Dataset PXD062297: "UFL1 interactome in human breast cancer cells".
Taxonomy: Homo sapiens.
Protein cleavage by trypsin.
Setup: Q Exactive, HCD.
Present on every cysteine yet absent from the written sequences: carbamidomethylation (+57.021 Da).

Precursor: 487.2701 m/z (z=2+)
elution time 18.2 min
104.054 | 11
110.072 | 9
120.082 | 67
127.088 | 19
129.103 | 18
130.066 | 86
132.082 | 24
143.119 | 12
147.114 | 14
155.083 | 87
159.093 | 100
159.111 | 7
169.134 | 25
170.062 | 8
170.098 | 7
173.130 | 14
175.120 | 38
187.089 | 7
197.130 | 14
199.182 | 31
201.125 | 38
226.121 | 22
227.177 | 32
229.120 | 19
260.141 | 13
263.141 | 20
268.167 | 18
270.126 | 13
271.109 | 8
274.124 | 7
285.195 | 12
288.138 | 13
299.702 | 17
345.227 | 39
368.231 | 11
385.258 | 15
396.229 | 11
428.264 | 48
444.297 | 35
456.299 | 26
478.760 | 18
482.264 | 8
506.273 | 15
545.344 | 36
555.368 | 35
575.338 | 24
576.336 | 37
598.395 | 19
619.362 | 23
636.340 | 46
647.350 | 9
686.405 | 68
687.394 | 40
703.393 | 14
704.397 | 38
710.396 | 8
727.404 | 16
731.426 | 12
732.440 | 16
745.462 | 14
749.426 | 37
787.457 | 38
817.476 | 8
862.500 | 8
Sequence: WTMVAPLR
Posterior probability: 99%
Formula: C45H72N12O10S
Theoretical neutral mass: 972.5215 Da
Precursor error: +4.2 ppm
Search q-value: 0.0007
Protein: Ectoderm-neural cortex protein 1 (ENC1, O14682)
Protein positions: 424-431
Observed mass: 972.526 Da
Residues whose order the peaks leave open: P6-L7
What each peak is: 104.05: immonium M | 159.09: immonium W | 175.12: y1 | 260.14: a2 | 268.17: internal-VAP | 270.13: b2-H2O | 288.14: b2 | 368.23: y3-NH3 | 385.26: y3 | 456.30: y4 | 478.76: prec-NH3++ | 555.37: y5 | 686.41: y6 | 787.46: y7